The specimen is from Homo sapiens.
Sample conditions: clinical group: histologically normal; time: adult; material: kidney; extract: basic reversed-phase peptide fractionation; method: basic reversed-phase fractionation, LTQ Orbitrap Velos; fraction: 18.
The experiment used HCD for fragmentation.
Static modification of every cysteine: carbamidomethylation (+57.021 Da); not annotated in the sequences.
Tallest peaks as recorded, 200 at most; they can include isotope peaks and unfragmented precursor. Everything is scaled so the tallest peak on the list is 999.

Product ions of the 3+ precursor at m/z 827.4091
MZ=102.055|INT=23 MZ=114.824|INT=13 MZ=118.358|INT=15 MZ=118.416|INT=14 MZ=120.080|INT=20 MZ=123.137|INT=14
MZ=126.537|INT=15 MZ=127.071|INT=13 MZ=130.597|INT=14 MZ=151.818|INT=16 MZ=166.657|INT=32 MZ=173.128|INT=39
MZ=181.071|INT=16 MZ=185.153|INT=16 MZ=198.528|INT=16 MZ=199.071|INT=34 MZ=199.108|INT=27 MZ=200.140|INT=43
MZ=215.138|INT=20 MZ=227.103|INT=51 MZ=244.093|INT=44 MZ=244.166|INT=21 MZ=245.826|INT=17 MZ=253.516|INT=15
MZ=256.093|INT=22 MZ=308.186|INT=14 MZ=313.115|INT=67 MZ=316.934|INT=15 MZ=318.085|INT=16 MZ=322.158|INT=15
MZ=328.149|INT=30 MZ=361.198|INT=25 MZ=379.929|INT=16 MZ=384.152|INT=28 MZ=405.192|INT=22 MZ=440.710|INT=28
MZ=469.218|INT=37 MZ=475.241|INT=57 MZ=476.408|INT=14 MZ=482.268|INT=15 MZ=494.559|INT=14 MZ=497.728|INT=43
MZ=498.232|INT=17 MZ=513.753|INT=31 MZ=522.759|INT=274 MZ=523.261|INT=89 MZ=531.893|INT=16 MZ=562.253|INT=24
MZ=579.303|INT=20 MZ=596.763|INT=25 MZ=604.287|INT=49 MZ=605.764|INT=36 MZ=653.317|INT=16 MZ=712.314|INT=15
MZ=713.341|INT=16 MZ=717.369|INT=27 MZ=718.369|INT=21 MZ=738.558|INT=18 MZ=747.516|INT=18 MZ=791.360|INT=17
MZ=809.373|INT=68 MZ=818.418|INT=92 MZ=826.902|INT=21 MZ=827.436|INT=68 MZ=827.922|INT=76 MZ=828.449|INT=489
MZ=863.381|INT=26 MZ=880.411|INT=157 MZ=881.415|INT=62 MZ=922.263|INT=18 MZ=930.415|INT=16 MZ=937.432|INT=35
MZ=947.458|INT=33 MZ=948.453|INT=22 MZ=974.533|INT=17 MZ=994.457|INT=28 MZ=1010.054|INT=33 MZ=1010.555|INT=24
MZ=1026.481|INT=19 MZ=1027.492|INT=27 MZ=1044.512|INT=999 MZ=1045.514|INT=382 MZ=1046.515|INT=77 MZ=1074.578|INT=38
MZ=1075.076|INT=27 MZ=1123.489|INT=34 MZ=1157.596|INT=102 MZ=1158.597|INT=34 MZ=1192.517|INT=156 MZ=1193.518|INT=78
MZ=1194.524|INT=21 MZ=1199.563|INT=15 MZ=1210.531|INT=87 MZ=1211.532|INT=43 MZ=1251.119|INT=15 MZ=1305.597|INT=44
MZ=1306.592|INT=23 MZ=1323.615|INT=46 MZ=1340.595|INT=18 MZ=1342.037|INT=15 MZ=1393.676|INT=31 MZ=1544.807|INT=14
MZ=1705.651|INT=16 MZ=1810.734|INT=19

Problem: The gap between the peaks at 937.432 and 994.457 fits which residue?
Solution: Gap of 57.025 observed, consistent with residue mass 57.021 for glycine (G).

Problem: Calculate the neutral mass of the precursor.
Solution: 2479.205 Da, where the mass equals 3 times (m/z − 1.00728).

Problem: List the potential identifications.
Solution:
#1 [+43.0058]-HLQNCLAGGESLLPETLENWR - almost certain

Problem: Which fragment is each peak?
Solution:
361.198,y(2)
475.241,y(3)
604.287,y(4)
717.369,y(5)
818.418,y(6)
947.458,y(7)
1044.512,y(8)
522.759,y(8)++
1157.596,y(9)
579.303,y(9)++
181.071,b(1)
809.373,b(6)
405.192,b(6)++
880.411,b(7)
440.710,b(7)++
937.432,b(8)
469.218,b(8)++
994.457,b(9)
497.728,b(9)++
1123.489,b(10)
562.253,b(10)++
1210.531,b(11)
605.764,b(11)++
1323.615,b(12)
1027.492,y(8)-NH3
513.753,y(8)-H2O++
791.360,b(6)-H2O
863.381,b(7)-NH3
1192.517,b(11)-H2O
596.763,b(11)-H2O++
1305.597,b(12)-H2O
199.108,int(PE-CO)
215.138,int(TL)
227.103,int(PE)
244.093,int(EN)
328.149,int(PET)
102.055,immonium E
498.232,b(9)++ M+1
523.261,y(8)++ M+1
718.369,y(5) M+1
881.415,b(7) M+1
1045.514,y(8) M+1
1046.515,y(8) M+2
1158.597,y(9) M+1
1193.518,b(11)-H2O M+1
1194.524,b(11)-H2O M+2
1211.532,b(11) M+1
1306.592,b(12)-H2O M+1

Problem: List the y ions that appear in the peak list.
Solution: y2, y3, y4, y5, y6, y7, y8 and y9.

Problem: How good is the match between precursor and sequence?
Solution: The m/z calculates to 827.4044, so the error is +5.7 ppm.